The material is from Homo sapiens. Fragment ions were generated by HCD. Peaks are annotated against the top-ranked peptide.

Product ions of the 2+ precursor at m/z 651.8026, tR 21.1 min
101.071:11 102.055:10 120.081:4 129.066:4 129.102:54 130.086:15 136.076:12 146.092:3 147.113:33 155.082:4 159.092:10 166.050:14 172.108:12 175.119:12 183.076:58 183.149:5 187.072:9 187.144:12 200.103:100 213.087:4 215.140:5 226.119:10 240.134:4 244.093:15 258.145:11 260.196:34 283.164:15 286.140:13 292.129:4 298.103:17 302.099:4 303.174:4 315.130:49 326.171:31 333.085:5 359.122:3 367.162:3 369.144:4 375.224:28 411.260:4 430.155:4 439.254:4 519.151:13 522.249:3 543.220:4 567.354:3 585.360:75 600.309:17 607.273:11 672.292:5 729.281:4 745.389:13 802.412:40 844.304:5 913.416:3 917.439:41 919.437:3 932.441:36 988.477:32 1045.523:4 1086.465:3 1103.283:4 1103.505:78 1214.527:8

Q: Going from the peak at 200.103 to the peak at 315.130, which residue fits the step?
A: gap=115.027; residue=aspartate (D); residue mass=115.027

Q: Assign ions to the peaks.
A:
| m/z | ion |
|---|---|
| 147.113 | y1+ +K |
| 260.196 | y2+ +I |
| 375.224 | y3+ +D |
| 585.360 | y5+ +PI |
| 745.389 | y6+ +C[+57.0215] |
| 802.412 | y7+ +G |
| 917.439 | y8+ +D |
| 988.477 | y9+ +A |
| 1103.505 | y10+ +D |
| 200.103 | b2+ +AQ |
| 315.130 | b3+ +D |
| 129.102 | y1-H2O+ |
| 130.086 | y1-NH3+ |
| 567.354 | y5-H2O+ |
| 1214.527 | y11-NH3+ |
| 607.273 | y11-H2O++ |
| 183.076 | b2-NH3+ |
| 298.103 | b3-NH3+ |
| 369.144 | b4-NH3+ |
| 172.108 | a2+ |
| 187.072 | internal DA |
| 244.093 | internal QD |
| 302.099 | internal DAD |
| 326.171 | internal PID |
| 333.085 | internal DGC[+57.0215] |
| 359.122 | internal DADG |
| 430.155 | internal QDAD |
| 439.254 | internal PIDI |
| 101.071 | imm(Q) |

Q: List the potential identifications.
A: AQDADGC[+57.0215]PIDIK, 0.99

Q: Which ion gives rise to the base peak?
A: That peak, m/z 200.103, is b2+: the first 2 residues (AQ), charge 1+.